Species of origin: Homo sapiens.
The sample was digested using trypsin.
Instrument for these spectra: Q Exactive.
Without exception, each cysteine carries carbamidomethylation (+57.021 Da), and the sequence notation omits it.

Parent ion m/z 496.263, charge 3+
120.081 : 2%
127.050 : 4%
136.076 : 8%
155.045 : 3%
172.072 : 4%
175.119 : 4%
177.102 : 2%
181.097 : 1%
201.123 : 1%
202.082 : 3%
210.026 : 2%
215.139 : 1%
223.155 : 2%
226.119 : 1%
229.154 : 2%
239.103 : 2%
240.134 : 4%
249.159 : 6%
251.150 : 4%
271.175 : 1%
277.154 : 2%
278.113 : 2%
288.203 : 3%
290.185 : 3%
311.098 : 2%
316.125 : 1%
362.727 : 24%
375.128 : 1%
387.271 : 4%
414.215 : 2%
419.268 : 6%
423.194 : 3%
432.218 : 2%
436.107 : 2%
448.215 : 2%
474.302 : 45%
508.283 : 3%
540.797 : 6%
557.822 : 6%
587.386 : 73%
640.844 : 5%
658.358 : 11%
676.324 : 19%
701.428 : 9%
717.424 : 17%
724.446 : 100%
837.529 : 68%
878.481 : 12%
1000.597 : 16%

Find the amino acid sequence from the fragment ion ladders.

Precursor: m/z 496.263; charge: 3+; neutral mass: 1485.767 Da.

Take water plus a proton (19.018) as the start and read the y series from the C-terminus:
y1 175.119: +156.101 = R
y2 288.203: +113.084 = L/I
y3 387.271: +99.068 = V
y4 474.302: +87.031 = S
y5 587.386: +113.084 = L/I
y6 724.446: +137.060 = H
y7 837.529: +113.083 = L/I
y8 1000.597: +163.068 = Y
Delta (MH+ - last y): 486.18 = a gap that this step does not resolve

Reading, N- to C-terminus: {486.18}YLHLSVLR (unresolved stretches are given as masses). I and L are not distinguished.

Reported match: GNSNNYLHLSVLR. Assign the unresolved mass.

- GNSNN: calculated 486.182, observed 486.18
Whole peptide: calculated 1485.769 Da, measured 1485.767.

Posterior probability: 99%
Interpreted peaks: imm(Y) (136.076), b(2)-NH3 (155.045), b(2) (172.072), y(1) (175.119), internal-LS (201.123), internal-NS (202.082), internal-LH-CO (223.155), internal-YL-CO (249.159), internal-LH (251.150), y(2)-NH3 (271.175), internal-YL (277.154), internal-NY (278.113), y(2) (288.203), internal-NSN (316.125), y(6)^2 (362.727), y(3) (387.271), internal-YLH (414.215), y(7)^2 (419.268), y(4) (474.302), y(9)^2 (557.822), y(5) (587.386), y(11)^2 (658.358), y(6) (724.446), y(7) (837.529), y(8) (1000.597)